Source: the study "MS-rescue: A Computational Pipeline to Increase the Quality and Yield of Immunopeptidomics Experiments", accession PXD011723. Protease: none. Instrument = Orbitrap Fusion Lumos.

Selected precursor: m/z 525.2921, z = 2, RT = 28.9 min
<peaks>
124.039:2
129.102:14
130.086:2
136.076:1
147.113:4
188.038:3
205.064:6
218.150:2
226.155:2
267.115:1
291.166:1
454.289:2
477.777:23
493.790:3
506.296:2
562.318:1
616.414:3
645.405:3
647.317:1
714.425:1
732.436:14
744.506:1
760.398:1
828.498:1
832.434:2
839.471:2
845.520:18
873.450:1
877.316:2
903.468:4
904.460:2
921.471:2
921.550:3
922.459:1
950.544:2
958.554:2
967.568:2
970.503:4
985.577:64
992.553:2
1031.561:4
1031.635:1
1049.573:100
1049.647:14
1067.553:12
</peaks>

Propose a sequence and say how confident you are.
* GM[+15.9949]ISGRLTAK - 99%

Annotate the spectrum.
1049.573 parent | 845.520 y8 | 129.102 y1-H2O | 732.436 y7 | 205.064 b2 | 147.113 y1 | 903.468 b9 | 645.405 y6 | 832.434 b8 | 218.150 y2 | 992.553 y9 | 839.471 b9-CH4SO | 130.086 y1-NH3 | 714.425 y7-H2O | 828.498 y8-NH3